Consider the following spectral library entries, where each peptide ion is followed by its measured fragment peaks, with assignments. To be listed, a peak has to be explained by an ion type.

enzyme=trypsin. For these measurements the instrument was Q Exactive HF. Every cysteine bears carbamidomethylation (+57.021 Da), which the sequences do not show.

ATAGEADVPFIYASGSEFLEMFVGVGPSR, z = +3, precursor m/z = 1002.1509
120.081 35 imm F
136.076 47 imm Y
155.082 10 b2-H2O
175.119 16 y1
226.119 11 b3-H2O
243.134 9 int(LE)
245.128 17 y2-NH3
258.109 7 int(AGE)
261.091 15 int(EM)
358.215 10 int(PFI)
359.204 34 y3
399.200 8 y4-NH3
412.184 10 b5-H2O
416.226 94 y4
430.196 9 b5
515.296 20 y5
521.276 9 int(PFIY)
572.315 100 y6
592.313 9 int(PFIYA)
598.253 8 b7-H2O
616.261 23 b7
671.388 40 y7
687.335 9 a8
697.316 35 b8-H2O
715.328 38 b8
818.455 44 y8
949.501 47 y9
959.450 13 b10
1060.531 8 y10-H2O
1072.534 27 b11
1078.533 45 y10
1191.633 30 y11
1338.696 28 y12
1467.731 10 y13
1554.759 8 y14
1555.774 9 y14 iso1
1698.807 14 y16
Certainty: secure, 99%

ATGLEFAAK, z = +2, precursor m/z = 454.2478
120.081 76 imm F
129.102 85 y1-H2O
130.086 35 y1-NH3
131.081 8 int(TG-CO)
143.118 37 int(GL-CO)
145.097 100 a2
147.113 53 y1
155.082 16 b2-H2O
159.076 15 int(TG)
171.113 30 int(GL)
173.092 54 b2
201.124 16 y2-NH3
212.104 18 b3-H2O
218.151 29 y2
282.144 6 int(GLE-H2O)
289.188 28 y3
300.156 16 int(GLE)
436.254 43 y4
547.288 12 y5-H2O
565.300 46 y5
678.384 24 y6
735.404 99 y7
836.451 10 y8
Certainty: secure, 99%